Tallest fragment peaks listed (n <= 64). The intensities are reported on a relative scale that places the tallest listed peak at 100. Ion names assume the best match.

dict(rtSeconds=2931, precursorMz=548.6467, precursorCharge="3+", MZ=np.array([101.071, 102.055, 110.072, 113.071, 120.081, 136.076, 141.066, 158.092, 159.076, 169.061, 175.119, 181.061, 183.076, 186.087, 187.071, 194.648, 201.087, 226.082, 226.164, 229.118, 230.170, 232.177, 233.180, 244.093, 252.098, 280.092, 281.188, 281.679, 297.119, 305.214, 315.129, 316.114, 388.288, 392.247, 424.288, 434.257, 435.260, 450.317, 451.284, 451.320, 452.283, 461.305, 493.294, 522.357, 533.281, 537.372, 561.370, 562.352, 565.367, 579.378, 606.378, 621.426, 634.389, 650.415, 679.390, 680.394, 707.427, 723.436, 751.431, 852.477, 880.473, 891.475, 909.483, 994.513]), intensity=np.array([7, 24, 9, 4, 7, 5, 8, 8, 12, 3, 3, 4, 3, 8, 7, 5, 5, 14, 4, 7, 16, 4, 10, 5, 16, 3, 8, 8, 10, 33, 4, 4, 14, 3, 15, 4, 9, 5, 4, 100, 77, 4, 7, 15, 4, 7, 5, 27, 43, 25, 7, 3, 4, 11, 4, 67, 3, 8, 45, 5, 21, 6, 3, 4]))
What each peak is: y1 +K[+304.2071] 451.320, y1²⁺ 226.164, y2 +Q 579.378, y3 +A 650.415, b1 +[+304.2071]-F 452.283, b2 +L 565.367, b3 +N[+0.9840] 680.394, b4 +A 751.431, b5 +E 880.473, b6 +N 994.513, y2-H2O 561.370, y2-NH3 562.352, y2-NH3²⁺ 281.679, a1 424.288, a2 537.372, a4 723.436, a5 852.477, int. NA-CO 158.092, int. N[+0.9840]A-CO 159.076, int. AE-H2O 183.076, int. NA 186.087, int. N[+0.9840]A 187.071, int. AE 201.087, int. EN-H2O 226.082, int. LN[+0.9840] 229.118, int. EN 244.093, int. AEN-H2O 297.119, int. AEN 315.129, int. N[+0.9840]AE 316.114, imm. Q 101.071, imm. E 102.055, imm. F 120.081, tag ion 305.214
Putative peptide: [+304.2071]-FLN[+0.9840]AENAQK[+304.2071]
Confidence in the match: 0.99
Modified residues: a TMTpro tag on the N-terminus, deamidation on N3 and a TMTpro tag on K9; Theoretical neutral mass: 1642.9176 Da; Error: +0.4 ppm; Matched intensity: 76%; Cleavages seen: 8 of 8; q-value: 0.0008; Organism: Homo sapiens; Measured neutral mass: 1642.918 Da

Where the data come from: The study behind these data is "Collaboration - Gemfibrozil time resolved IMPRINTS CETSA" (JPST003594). The sample analysed here came from Homo sapiens. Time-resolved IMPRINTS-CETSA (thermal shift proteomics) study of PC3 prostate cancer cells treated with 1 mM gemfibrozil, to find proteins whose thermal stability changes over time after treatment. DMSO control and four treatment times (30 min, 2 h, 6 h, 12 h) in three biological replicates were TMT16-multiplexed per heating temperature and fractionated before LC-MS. Sample details: strain: PC3; fraction: 12. Digestion protease: trypsin. Instrument = Q Exactive; fragmentation = HCD.